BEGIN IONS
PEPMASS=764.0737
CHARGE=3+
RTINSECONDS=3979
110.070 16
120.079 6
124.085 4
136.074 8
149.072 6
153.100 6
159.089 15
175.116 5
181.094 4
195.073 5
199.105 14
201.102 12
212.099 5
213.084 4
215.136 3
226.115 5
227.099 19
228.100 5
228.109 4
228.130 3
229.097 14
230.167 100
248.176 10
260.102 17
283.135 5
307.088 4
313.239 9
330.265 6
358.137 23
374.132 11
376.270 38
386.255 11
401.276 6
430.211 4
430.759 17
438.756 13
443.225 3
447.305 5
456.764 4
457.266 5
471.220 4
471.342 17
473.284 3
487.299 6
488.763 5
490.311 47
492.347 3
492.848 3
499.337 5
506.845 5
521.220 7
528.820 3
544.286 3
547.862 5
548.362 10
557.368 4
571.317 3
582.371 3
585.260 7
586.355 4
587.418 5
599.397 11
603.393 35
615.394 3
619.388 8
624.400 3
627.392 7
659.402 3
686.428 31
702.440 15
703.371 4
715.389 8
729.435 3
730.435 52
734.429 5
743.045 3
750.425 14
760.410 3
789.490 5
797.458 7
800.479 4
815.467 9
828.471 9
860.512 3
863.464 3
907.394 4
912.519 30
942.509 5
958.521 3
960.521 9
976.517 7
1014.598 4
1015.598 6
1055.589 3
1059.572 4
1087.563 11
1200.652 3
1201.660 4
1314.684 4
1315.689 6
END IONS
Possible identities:
  MQLK[TMT6plex]PMEINPEM[Oxidation]LNK[TMT6plex] [0.95]
  MQLK[TMT6plex]PMEINP[Oxidation]EMLNK[TMT6plex] [0.05]
Localization is not certain.
Modifications: a TMT 6/10/11-plex tag on K4, oxidation on M12 and a TMT 6/10/11-plex tag on K15; Formula: C94[13C]8H174N22[15N]2O28S3; Monoisotopic mass: 2289.2301 Da; Precursor error: -13.4 ppm; Bond coverage: 10 of 14; Protein match: Ubiquitin carboxyl-terminal hydrolase isozyme L1 (Uchl1, Q9R0P9); Protein positions: 1-15; Order taken from the database: M1-Q2, L3-K4, P5-M6, P10-E11
Ion assignments (best match):
mz,ion
230.17,intact tag
260.10,b(2)
358.14,int(PME)
374.13,int(PEM[Oxidation])
376.27,y(1)
456.76,y(6)-CH4SO^2+
471.22,int(PMEI)
473.28,y(2)-NH3
488.76,y(6)^2+
490.31,y(2)
544.29,b(7)^2+
585.26,int(PMEIN)
599.40,int(QLK[TMT6plex])
603.39,y(3)
686.43,y(4)-CH4SO
702.44,a(4)
715.39,int(K[TMT6plex]PME)
730.44,b(4)
750.43,y(4)
815.47,y(5)-CH4SO
912.52,y(6)-CH4SO
958.52,b(6)
976.52,y(6)
1059.57,a(7)
1087.56,b(7)
1200.65,b(8)
1201.66,b(8) M+1
1314.68,b(9)
1315.69,b(9) M+1

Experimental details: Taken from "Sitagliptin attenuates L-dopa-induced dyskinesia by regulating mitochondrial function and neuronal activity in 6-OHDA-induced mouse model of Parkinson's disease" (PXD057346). The sample under study is from Mus musculus. Conditions of this sample: run type: fraction series; material: striatum; mixed conditions: vehicle + L-dopa and sitagliptin + L-dopa; fraction: fraction 09. For digestion, trypsin was used. Fragment spectra were generated by HCD and measured on Orbitrap Exploris 240.